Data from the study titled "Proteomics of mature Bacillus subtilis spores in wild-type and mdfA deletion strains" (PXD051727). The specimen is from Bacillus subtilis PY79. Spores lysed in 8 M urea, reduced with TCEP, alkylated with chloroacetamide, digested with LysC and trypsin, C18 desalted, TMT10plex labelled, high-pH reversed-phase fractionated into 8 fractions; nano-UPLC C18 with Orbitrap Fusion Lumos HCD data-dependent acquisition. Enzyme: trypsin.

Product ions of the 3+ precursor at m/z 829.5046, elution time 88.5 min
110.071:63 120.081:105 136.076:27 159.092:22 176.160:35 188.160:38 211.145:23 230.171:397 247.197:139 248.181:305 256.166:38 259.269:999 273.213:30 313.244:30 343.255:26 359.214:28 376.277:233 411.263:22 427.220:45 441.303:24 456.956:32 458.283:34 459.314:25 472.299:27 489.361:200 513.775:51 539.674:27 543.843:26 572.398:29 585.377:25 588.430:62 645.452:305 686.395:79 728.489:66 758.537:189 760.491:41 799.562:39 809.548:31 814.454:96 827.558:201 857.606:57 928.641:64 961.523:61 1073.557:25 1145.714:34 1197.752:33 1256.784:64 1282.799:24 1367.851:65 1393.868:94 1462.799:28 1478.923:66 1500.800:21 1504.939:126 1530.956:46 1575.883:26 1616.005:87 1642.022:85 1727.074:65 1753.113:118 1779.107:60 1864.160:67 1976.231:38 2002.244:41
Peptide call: VGVLTK[TMT6plex]PSLEM[Oxidation]SAAVLGVLK[TMT6plex] (0.85)
Modified residues: a TMT 6/10/11-plex tag on K6, oxidation on M11 and a TMT 6/10/11-plex tag on K20 | Theoretical neutral mass: 2485.4959 Da | Error: -1.6 ppm | Backbone bonds with an ion: 9 of 19 | Precursor neutral mass: 2485.492 Da | Order not shown by the fragments: V1-V3, L4-K6, P7-A13
Interpreted peaks:
110.071 63 ?
120.081 105 ?
136.076 27 ?
159.092 22 ?
176.160 35 ?
188.160 38 ?
211.145 23 ?
230.171 397 cleaved tag
247.197 139 ?
248.181 305 ?
256.166 38 b3
259.269 999 ?
273.213 30 ?
313.244 30 ?
343.255 26 ?
359.214 28 ?
376.277 233 y1
411.263 22 ?
427.220 45 internal PSLE
441.303 24 ?
456.956 32 ?
458.283 34 ?
459.314 25 ?
472.299 27 ?
489.361 200 y2
513.775 51 ?
539.674 27 ?
543.843 26 ?
572.398 29 internal LTK[TMT6plex]
585.377 25 ?
588.430 62 y3
645.452 305 y4
686.395 79 ?
728.489 66 ?
758.537 189 y5
760.491 41 ?
799.562 39 a6
809.548 31 b6-H2O
814.454 96 ?
827.558 201 b6
857.606 57 y6
928.641 64 y7
961.523 61 ?
1073.557 25 ?
1145.714 34 ?
1197.752 33 ?
1256.784 64 ?
1282.799 24 ?
1367.851 65 ?
1393.868 94 ?
1462.799 28 ?
1478.923 66 ?
1500.800 21 ?
1504.939 126 ?
1530.956 46 ?
1575.883 26 ?
1616.005 87 ?
1642.022 85 ?
1727.074 65 ?
1753.113 118 ?
1779.107 60 ?
1864.160 67 ?
1976.231 38 ?
2002.244 41 ?